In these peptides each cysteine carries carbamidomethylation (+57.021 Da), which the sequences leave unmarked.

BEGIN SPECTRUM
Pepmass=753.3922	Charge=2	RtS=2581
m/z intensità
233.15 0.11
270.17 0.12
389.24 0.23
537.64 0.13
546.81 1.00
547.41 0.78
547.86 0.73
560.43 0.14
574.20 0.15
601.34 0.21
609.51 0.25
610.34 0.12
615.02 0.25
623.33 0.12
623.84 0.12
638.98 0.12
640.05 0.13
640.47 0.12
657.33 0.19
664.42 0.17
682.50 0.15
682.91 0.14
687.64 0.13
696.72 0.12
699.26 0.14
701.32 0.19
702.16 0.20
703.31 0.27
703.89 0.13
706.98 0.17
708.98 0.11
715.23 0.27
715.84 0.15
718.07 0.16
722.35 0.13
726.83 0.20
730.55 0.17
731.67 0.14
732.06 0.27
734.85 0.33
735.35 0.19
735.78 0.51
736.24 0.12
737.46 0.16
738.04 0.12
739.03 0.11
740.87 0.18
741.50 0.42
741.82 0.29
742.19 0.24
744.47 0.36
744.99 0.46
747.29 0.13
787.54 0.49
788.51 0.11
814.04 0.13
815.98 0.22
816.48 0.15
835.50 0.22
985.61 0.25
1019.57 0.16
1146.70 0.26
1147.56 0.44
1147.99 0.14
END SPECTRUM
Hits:
* FIDQSQGNNLLTR [0.90]
Chemical formula: C64H104N20O22
Share of listed intensity explained: 13%
Cleavages seen: 4 of 12
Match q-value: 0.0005
From protein: RNA binding (RRM/RBD/RNP motifs) family protein (At2g28540, A0A178VWU0)
Protein positions: 904-916
Taxon: Arabidopsis thaliana
Neutral mass: 1504.770 Da
Interpreted peaks: 233.15 -> a2, 389.24 -> y3, 574.20 -> b5-17, 623.33 -> y11^2+, 701.32 -> b6-18, 730.55 -> y6, 744.47 -> precursor-18^2+, 787.54 -> y7, 788.51 -> y7 isotope

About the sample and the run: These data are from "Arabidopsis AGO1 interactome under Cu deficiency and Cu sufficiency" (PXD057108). Species: Arabidopsis thaliana. The study searches for proteins interacting with ARGONAUTE 1 (AGO1) in Arabidopsis seedlings grown under copper deficiency or copper sufficiency. Twin-Strep-tagged AGO1 complexes from independent transgenic lines were affinity purified and identified by tandem MS, with a TST-GFP line as a control for nonspecific binding. Sample conditions: strain: Col-0; material: seedlings; time: 12 days growth; extract: Strep-Tactin affinity purification of TST-AGO1 complexes. The sample was digested using trypsin. Instrument used: Orbitrap Fusion. Fragmentation used: CID. MS2 resolution: low (0.5 m/z tolerance).